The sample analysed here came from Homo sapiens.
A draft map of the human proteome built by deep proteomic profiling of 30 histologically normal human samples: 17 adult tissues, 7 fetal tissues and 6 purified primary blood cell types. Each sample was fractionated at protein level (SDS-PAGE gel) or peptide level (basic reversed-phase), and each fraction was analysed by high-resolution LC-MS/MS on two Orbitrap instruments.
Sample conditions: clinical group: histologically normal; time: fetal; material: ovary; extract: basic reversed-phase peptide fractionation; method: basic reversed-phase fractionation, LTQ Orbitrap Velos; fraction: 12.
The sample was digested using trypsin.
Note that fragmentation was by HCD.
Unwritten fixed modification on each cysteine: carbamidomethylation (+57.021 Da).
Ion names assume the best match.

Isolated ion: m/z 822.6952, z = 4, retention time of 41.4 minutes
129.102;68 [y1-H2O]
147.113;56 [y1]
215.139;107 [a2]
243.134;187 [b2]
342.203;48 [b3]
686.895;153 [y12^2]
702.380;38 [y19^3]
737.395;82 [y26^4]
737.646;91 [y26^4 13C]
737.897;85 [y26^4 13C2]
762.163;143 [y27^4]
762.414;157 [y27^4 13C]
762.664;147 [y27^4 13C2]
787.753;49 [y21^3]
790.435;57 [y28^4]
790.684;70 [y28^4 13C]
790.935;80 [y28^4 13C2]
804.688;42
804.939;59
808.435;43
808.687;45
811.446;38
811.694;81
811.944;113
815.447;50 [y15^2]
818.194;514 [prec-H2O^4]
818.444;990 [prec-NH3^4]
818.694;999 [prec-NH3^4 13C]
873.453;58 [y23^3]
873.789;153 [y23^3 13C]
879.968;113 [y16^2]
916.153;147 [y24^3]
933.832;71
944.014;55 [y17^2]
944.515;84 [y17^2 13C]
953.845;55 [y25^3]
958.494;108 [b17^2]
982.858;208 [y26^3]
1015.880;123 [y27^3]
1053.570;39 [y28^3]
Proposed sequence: ELVSLKQEQQAFKEAADTERLALQALTEK
Posterior probability: 0.90
Modifications: none | Formula: C143H239N39O49 | Theoretical neutral mass: 3286.7409 Da | Intensity explained: 91% | Cleavages seen: 13 of 28 | Protein: Cytoskeleton-associated protein 4 (CKAP4, Q07065) | Protein positions: 327-355 | Species: Homo sapiens | Precursor neutral mass: 3286.752 Da | Residues the ladder does not order: Q7-E8, A11-F12, A15-D17, T18-E28